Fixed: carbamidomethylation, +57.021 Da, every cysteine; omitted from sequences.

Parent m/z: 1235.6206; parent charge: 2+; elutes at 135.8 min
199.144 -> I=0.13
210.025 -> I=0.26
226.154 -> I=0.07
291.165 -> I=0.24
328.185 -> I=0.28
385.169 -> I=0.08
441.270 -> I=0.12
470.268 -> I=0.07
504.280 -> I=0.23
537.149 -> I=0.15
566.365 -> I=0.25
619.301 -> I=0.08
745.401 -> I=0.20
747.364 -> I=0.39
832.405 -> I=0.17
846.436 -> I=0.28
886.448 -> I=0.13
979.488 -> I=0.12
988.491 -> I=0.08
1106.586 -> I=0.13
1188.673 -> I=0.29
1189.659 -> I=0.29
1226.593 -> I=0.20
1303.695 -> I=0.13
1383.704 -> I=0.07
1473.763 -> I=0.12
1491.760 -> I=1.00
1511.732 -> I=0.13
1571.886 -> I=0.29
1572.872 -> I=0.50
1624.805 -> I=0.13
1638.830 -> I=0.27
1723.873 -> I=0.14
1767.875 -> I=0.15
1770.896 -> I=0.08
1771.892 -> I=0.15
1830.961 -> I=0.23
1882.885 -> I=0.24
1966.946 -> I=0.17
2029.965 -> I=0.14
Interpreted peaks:
291.17	y_3
504.28	y_5
619.30	y_6
747.36	y_8
846.44	y_9
1106.59	y_11
1491.76	y_14
1638.83	y_15
1767.88	y_16
1882.89	y_17
2029.97	y_18
199.14	b_2
328.19	b_3
441.27	b_4
832.41	b_7
979.49	b_8
1511.73	b_12
1624.81	b_13
1723.87	b_14
1966.95	b_17
1473.76	y_14-H2O
1226.59	precursor-H2O 2+
226.15	PK internal
745.40	PKCFIV internal
Best match: VVELFDEFPKCFIVGADNVGSK
P(correct): 99%
Also possible: none close
Modifications: only the fixed ones
Chemical formula: C113H172N26O34S
Calculated monoisotopic mass: 2469.2250 Da
Precursor mass error: +0.7 ppm
Share of listed intensity explained: 63%
Backbone bonds with an ion: 14 of 21
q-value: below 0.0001
Protein's organism: Drosophila melanogaster
Observed mass: 2469.227 Da
Order not fixed by the main ion series: P9-C11, G15-A16, N18-V19, G20-K22

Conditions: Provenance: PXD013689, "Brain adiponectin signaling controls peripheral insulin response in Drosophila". This one is from Drosophila melanogaster. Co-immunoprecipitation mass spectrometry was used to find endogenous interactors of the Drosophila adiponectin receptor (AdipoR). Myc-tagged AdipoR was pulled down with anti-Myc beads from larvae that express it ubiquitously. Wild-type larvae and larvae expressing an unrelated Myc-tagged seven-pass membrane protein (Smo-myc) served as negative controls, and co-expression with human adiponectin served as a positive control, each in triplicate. Conditions of this sample: material: whole larvae lysate; extract: anti-Myc immunoprecipitation. Peptides were produced with trypsin as the protease. Instrument: Q Exactive.